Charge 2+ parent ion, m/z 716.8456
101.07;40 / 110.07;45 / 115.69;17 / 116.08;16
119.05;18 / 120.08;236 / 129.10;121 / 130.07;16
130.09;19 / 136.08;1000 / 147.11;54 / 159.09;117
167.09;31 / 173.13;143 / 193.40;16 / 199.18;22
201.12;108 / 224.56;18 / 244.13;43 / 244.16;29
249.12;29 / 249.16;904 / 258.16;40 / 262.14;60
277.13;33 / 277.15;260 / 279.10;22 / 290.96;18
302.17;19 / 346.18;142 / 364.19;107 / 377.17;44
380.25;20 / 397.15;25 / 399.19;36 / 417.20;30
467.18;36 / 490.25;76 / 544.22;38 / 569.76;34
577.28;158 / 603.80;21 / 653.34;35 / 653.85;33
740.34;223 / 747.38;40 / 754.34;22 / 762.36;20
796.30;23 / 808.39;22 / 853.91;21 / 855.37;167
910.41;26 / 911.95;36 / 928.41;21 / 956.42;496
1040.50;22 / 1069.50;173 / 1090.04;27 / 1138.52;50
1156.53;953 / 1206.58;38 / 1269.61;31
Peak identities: [(147.11, "y1"), (262.14, "y2"), (377.17, "y3"), (490.25, "y4"), (577.28, "y5"), (740.34, "y6"), (855.37, "y7"), (956.42, "y8"), (1069.50, "y9"), (1156.53, "y10"), (1269.61, "y11"), (277.15, "b2"), (364.19, "b3"), (129.10, "y1-18"), (130.09, "y1-17"), (244.13, "y2-18"), (1138.52, "y10-18"), (569.76, "y10-18^2"), (346.18, "b3-18"), (249.16, "a2"), (173.13, "internal-LS-28"), (201.12, "internal-LS"), (279.10, "internal-DY"), (302.17, "internal-SLT"), (417.20, "internal-SLTD"), (467.18, "internal-TDYS"), (136.08, "Imm-Y")]
Top hit: YLSLTDYSLDS[Formyl]K
Assignment confidence: 0.90
Not ruled out: none
Modified residues: formylation on S11 | Formula: C64H97N13O24 | Calculated monoisotopic mass: 1431.6769 Da | Explained intensity: 81% | Bond coverage: 11 of 11 | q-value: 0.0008 | Measured neutral mass: 1431.677 Da

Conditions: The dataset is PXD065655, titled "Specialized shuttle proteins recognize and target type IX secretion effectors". The sample comes from Flavobacterium johnsoniae. The sample was digested using trypsin. Which instrument? Q Exactive Plus. Fragment m/z values are singly charged equivalents where a charge could be assigned, and as recorded otherwise.